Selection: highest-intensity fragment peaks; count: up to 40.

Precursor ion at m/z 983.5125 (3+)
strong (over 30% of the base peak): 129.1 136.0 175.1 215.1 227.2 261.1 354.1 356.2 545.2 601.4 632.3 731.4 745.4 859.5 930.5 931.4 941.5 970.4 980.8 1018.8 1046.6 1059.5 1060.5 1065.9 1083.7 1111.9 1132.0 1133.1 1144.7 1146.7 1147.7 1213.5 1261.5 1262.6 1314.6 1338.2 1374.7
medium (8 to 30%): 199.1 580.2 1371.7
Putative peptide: SGLAEGEKVVSSGLFLIDSEANISGALER
Certainty: 99%
Mods: none; Theoretical neutral mass: 2947.5138 Da; Error: +0.6 ppm; Intensity explained: 44%; Neutral mass: 2947.516 Da
Interpreted peaks:
mz,ion
632.3,y6
1261.5,y12
930.5,y9
1374.7,y13
859.5,y8
1059.5,y10
1262.6,y12 iso1
1314.6,b14
1060.5,y10 iso1
970.4,b10
175.1,y1
1146.7,y11
545.2,y5
745.4,y7
931.4,y9 iso1
731.4,b15²⁺
601.4,b13²⁺

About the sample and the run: The digesting enzyme was trypsin. These are HCD spectra acquired on Orbitrap Fusion. The fragment scans are low resolution (about ±0.5 m/z).